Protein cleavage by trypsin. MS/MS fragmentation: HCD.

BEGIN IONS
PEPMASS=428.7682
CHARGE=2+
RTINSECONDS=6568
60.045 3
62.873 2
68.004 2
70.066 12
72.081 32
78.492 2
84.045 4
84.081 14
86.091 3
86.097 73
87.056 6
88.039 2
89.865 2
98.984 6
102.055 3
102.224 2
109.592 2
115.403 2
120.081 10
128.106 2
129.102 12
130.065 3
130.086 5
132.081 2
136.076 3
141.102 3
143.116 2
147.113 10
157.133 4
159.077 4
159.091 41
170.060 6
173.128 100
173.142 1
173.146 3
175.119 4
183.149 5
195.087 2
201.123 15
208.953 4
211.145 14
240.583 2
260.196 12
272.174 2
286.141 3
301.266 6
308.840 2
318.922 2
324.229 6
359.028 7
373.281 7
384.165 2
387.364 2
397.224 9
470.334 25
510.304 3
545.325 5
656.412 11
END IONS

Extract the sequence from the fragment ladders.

The neutral mass is 855.522 Da for the 2+ precursor at m/z 428.7682.

In the y series, reading runs from the C-terminus and begins at water plus a proton (19.018):
y1 147.113: +128.095 = K
y2 260.196: +113.083 = L/I
y3 373.281: +113.085 = L/I
y4 470.334: +97.053 = P
y5 656.412: +186.078 = W
From the last y ion up to MH+: 200.12 = a gap that fits L/I + S, or T + V (order open)

Partial sequence: <200.12>WPLLK. I and L are not distinguished.

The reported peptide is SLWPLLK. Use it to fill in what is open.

SL accounts for the 200.12 gap (calc. 200.116).
The peptide's calculated mass is 855.522 Da.

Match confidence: very strong, 98%
Identified fragments: y1 at 147.113, y2 at 260.196, y3 at 373.281, y4 at 470.334, y5 at 656.412, b2 at 201.123, y1-18 at 129.102, y1-17 at 130.086, a1 at 60.045, a2 at 173.128, int. PL-28 at 183.149, int. PL at 211.145, int. PLL at 324.229, int. LWP at 397.224, int. LWPL at 510.304, immonium P at 70.066, immonium K-17 at 84.081, immonium L/I at 86.097, immonium W at 159.091